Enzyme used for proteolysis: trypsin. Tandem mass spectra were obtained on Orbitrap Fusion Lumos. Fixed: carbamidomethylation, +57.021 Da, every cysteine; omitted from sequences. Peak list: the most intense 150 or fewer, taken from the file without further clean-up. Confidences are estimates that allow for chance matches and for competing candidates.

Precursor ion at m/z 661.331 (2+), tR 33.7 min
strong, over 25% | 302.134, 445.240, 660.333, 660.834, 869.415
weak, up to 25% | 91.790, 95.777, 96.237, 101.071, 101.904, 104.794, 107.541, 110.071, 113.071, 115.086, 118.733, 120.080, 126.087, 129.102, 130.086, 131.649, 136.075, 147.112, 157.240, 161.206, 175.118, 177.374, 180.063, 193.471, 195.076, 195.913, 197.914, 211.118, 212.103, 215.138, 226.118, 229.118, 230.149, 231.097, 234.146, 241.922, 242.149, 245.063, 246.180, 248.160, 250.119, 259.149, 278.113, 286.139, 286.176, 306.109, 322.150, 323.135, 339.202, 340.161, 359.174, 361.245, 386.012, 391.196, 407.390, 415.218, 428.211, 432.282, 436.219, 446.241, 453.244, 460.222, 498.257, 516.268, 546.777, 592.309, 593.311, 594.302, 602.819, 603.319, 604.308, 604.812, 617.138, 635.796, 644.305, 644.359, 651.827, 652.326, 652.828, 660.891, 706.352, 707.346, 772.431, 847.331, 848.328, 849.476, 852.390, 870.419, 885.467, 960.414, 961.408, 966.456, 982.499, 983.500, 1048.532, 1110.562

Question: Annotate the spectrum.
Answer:
imm Q: 101.07
imm F: 120.08
y1-H2O+: 129.10
y1-NH3+: 130.09
imm Y: 136.08
y1+: 147.11
b2-NH3+: 195.08
b2+: 212.10
internal-PQ: 226.12
y2+: 234.15
internal-QL: 242.15
internal-YN-CO: 250.12
internal-YN: 278.11
b3-H2O+: 322.15
b3-NH3+: 323.14
internal-PQL: 339.20
b3+: 340.16
internal-NFP: 359.17
internal-LYN: 391.20
y4-NH3+: 428.21
b4-NH3+: 436.22
y4+: 445.24
y4+ M+1: 446.24
b4+: 453.24
y9-H2O++: 546.78
y5+: 592.31
y5+ M+1: 593.31
y10++: 604.31
y10++ M+1: 604.81
y6+: 706.35
y7-NH3+: 852.39
y7+: 869.42
y7+ M+1: 870.42
y8+: 982.50
y8+ M+1: 983.50
y9+: 1110.56

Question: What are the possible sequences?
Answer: NPQLYNFPNSK (confidence 0.99)